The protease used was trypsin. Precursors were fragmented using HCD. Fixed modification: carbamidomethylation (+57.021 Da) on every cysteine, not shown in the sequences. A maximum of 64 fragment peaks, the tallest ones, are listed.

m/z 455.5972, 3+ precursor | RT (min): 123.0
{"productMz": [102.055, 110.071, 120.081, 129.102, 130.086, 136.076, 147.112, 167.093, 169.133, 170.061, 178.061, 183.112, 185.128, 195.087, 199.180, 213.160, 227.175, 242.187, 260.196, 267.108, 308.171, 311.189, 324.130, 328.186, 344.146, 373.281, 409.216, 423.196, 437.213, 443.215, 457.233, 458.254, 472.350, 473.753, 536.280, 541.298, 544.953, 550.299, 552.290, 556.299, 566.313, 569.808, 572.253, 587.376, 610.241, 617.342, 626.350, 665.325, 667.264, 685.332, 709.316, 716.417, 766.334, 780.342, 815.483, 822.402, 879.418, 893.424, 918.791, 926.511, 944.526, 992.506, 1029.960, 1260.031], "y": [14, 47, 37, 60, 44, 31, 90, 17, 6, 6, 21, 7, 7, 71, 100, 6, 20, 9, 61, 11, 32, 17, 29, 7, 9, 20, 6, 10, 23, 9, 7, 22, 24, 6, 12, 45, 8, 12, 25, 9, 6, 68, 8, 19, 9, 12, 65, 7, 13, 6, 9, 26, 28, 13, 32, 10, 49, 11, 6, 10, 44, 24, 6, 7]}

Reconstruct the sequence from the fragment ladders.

Neutral mass 1363.770 Da (precursor m/z 455.5972, 3+).

y ladder (C-terminus first), start = water + proton (19.018):
y1 147.112: +128.094 = K
y2 260.196: +113.084 = L/I
y3 373.281: +113.085 = L/I
y4 472.350: +99.069 = V
y5 587.376: +115.026 = D
y6 716.417: +129.041 = E
y7 815.483: +99.066 = V
y8 944.526: +129.043 = E
Between the last y ion and the whole peptide (MH+): 420.25 = an unassigned stretch

b ladder (N-terminus first), start = proton (1.007):
b2 227.175: +226.168 = tentatively L/I + L/I
b? 550.299: +323.124 = possibly H + W (order not shown)
b? 992.506: +442.207 = an unassigned stretch
Spacing between the final b ion and MH+ minus water: 354.26 = an unassigned stretch

The complement of y 944.526 lies 194.08 from b 227.175: possibly G + H (order not shown)

These steps get as far as (226.168 Da)(194.08 Da)EVEDVLLK, leaving the gaps open. Leu and Ile weigh the same, so both are written L.

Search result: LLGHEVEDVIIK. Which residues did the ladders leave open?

226.168 = LL (calculated 226.168)
194.08 = GH (calculated 194.080)
Peptide mass: 1363.771 Da (calculated).

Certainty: secure
Annotated peaks:
102.055 E immonium
110.071 H immonium
129.102 y1-H2O
130.086 y1-NH3
147.112 y1
167.093 GH-CO internal
195.087 GH internal
199.180 a2
213.160 VI internal
227.175 b2
242.187 y2-H2O
260.196 y2
267.108 HE internal
308.171 LGH internal
324.130 GHE internal
328.186 DVI internal
344.146 VED internal
373.281 y3
423.196 GHEV internal
437.213 LGHE internal
443.215 VEDV internal
472.350 y4
541.298 y9++
550.299 b5
569.808 y10++
587.376 y5
617.342 y11-H2O++
626.350 y11++
716.417 y6
815.483 y7
926.511 y8-H2O
944.526 y8
992.506 b9